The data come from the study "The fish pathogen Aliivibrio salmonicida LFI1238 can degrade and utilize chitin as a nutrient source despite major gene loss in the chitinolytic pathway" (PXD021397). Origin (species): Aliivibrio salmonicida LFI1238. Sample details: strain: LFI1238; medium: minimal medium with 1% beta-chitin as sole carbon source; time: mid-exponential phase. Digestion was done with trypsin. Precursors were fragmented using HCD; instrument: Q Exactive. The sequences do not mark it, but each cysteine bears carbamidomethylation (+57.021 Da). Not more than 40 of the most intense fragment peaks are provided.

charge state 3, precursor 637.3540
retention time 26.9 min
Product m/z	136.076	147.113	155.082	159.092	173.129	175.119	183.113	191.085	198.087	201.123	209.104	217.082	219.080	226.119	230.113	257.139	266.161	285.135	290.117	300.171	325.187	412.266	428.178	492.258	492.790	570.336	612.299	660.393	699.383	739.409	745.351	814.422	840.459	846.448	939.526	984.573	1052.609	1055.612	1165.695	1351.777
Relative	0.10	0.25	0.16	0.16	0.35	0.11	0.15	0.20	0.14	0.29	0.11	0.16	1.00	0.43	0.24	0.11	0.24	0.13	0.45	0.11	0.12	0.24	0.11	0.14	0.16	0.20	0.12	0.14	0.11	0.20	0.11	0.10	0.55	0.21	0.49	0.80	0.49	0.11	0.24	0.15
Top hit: ISETQWLLVTTPEHKK - 99%
Mods: none
Chemical formula: C87H140N22O26
Precursor mass error: +4.8 ppm
Share of listed intensity explained: 47%
Backbone bonds with an ion: 9 of 15
Protein match: tRNA-modifying protein YgfZ (VSAL_I2535, B6EKN9)
Position in protein: 150-165
Measured neutral mass: 1909.040 Da
Order taken from the database: I1-S2, E3-Q5, T11-E13, H14-K15
Fragment ions:
| m/z | ion |
|---|---|
| 147.113 | y1 |
| 159.092 | W immonium |
| 173.129 | a2 |
| 183.113 | b2-H2O |
| 201.123 | b2 |
| 217.082 | internal-SE |
| 230.113 | internal-TQ |
| 266.161 | internal-HK |
| 300.171 | internal-WL |
| 412.266 | y3 |
| 492.258 | internal-PEHK |
| 739.409 | y6 |
| 745.351 | b6 |
| 840.459 | y7 |
| 939.526 | y8 |
| 1052.609 | y9 |
| 1165.695 | y10 |
| 1351.777 | y11 |
Likely co-fragmented peptide: M[+15.9949]AAPQVSAEILK, charge 2, m/z 637.35; its peaks: b2 219.080, b3 290.117, y6 660.393, y9 984.573, y10 1055.612